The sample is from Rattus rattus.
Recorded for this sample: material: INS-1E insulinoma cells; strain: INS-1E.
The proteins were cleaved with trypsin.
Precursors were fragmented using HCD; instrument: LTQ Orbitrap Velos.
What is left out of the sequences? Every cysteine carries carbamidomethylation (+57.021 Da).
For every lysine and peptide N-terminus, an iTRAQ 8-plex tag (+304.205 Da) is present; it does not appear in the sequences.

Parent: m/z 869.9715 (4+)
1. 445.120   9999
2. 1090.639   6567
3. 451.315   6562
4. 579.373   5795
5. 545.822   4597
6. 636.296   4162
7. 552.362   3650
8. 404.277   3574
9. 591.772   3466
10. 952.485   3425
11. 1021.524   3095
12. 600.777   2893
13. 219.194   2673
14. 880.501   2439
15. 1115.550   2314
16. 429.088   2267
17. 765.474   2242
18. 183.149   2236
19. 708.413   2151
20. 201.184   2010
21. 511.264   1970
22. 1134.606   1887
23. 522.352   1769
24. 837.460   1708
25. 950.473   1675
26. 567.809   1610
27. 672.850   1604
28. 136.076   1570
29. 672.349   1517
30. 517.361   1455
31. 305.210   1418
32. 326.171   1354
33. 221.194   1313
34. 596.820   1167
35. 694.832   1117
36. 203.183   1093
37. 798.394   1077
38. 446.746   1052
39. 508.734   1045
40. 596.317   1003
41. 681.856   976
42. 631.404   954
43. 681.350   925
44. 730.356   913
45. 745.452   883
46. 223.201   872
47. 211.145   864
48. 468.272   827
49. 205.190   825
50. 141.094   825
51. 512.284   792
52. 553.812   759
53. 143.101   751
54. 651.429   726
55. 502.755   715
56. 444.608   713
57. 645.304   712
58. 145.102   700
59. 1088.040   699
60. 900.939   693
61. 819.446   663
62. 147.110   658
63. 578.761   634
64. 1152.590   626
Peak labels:
451.315,y1 +K
552.362,y2 +T
651.429,y3 +V
765.474,y5 +GG
880.501,y6 +D
1090.639,y8 +PI
545.822,y8²⁺
468.272,b1 +Y
798.394,b4 +NTD
326.171,internal PID
136.076,imm Y
305.210,whole tag
Leading candidate: YNTDAM(+15.99)TTAVALNNVQFLVPIDGGVTK
Est. probability: 0.90
Also possible: -
Chemical formula: C140[13C]14H250N38[15N]2O48S; Monoisotopic mass: 3475.8482 Da; Precursor mass error: +2.5 ppm; Bond coverage: 8 of 26; Neutral mass: 3475.857 Da; Order not fixed by the main ion series: N2-D4, A5-V19, P20-I21